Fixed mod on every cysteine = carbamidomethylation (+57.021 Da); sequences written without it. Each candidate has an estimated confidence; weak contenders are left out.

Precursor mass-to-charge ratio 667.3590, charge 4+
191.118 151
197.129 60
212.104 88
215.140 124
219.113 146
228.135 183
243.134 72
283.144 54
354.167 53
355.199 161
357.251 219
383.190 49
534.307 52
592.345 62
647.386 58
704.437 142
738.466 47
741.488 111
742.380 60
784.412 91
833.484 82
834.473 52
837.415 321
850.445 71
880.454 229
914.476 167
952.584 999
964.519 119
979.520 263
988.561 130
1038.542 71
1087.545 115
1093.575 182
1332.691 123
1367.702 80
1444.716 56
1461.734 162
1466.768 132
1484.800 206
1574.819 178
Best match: KPLNPSENVIIENTESYTHLVIR
Confidence: 90%
Also possible: none
Molecular formula: C118H192N32O38
Calculated monoisotopic mass: 2665.4075 Da
Mass error: -0.2 ppm
Intensity explained: 21%
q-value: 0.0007
Source protein: Titin isoform X1 (ttn.2, A0AC58GHF7)
Species: Danio rerio
Residues the ladder does not order: K1-N8, N13-E15, S16-Y17, T18-R23
Annotated peaks:
ion	m/z
y_6	738.466
b_8	880.454
b_9	979.520
y_8	988.561
y_11	1332.691
y_12-NH3	1444.716
y_12	1461.734
y_13	1574.819

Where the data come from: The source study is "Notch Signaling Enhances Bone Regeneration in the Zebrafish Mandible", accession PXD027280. Derived from Danio rerio. Proteolysis: trypsin. Spectra from Q Exactive HF. These are deconvoluted peaks, so an ion of higher charge, the precursor included, can appear at its 1+ m/z.